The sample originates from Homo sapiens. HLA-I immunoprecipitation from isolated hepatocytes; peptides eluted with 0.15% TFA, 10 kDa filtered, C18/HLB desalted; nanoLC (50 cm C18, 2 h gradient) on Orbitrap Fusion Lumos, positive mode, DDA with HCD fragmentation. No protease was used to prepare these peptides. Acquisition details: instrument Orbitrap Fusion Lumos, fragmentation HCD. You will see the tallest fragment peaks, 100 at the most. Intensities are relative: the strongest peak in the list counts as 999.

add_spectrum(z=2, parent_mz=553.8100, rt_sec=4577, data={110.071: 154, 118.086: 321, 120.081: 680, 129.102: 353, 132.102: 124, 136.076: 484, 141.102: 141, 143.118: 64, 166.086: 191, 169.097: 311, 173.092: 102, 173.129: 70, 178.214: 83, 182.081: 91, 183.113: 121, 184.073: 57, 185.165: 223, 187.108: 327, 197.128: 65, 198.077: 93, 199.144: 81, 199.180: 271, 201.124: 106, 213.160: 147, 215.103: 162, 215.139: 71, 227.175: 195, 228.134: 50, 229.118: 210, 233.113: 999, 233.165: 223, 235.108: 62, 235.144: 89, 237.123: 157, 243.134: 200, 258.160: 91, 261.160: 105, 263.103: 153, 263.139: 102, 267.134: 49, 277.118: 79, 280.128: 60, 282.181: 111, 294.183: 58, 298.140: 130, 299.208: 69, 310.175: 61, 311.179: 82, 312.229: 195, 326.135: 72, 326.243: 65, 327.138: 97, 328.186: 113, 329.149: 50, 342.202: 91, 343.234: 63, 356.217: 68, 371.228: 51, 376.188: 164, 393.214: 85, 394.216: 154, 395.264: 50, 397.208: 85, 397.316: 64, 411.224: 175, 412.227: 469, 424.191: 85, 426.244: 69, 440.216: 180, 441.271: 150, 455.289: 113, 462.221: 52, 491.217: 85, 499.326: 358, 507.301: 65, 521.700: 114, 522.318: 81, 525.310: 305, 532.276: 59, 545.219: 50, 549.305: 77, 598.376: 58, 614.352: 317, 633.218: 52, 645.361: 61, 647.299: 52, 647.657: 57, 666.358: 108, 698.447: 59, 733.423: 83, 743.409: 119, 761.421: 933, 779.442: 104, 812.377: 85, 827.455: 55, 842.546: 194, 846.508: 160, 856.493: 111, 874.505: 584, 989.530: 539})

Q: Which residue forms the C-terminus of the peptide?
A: Valine [V].

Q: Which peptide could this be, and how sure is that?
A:
* KTLGVDFIDV (confidence 99%)

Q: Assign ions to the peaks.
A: [(118.086, "y1+"), (120.081, "Imm-F"), (215.103, "y2-H2O+"), (233.113, "y2+"), (328.186, "y3-H2O+"), (343.234, "b3+"), (371.228, "internal-TLGV"), (376.188, "internal-DFI"), (491.217, "internal-DFID"), (499.326, "b5+"), (614.352, "b6+"), (733.423, "a7+"), (743.409, "b7-H2O+"), (761.421, "b7+"), (846.508, "a8+"), (856.493, "b8-H2O+"), (874.505, "b8+"), (989.530, "b9+")]

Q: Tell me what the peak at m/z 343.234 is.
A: m/z 343.234: b3+, the first 3 residues (KTL), charge 1+.

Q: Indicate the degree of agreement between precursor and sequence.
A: m/z calculated: 553.8082. Resulting error: +3.2 ppm.